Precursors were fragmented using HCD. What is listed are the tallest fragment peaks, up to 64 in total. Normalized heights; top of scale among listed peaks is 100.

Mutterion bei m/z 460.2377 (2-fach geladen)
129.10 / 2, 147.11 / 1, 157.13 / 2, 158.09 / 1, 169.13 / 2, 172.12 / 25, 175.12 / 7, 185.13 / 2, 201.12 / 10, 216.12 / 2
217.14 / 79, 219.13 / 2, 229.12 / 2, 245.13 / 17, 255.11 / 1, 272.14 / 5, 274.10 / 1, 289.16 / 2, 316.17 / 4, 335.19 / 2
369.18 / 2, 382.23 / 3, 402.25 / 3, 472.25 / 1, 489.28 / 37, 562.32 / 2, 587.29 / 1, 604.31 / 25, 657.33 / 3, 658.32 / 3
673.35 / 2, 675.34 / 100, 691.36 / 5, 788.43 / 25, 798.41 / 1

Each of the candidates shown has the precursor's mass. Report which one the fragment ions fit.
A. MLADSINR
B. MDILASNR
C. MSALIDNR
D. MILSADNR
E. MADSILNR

MLADSINR, labeled A. Matches among the b and y ions: 9 for A, 3 for B, 3 for C, 5 for D and 4 for E.

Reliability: very strong
Marked peaks: 675.34 y6, 217.14 a2, 489.28 y4, 604.31 y5, 788.43 y7, 245.13 b2, 201.12 SI internal, 175.12 y1, 272.14 y2-NH3, 316.17 b3, 658.32 y6-NH3, 402.25 y3, 657.33 y6-H2O, 289.16 y2, 185.13 LA internal, 157.13 LA-CO internal, 472.25 y4-NH3, 158.09 y1-NH3, 274.10 ADS internal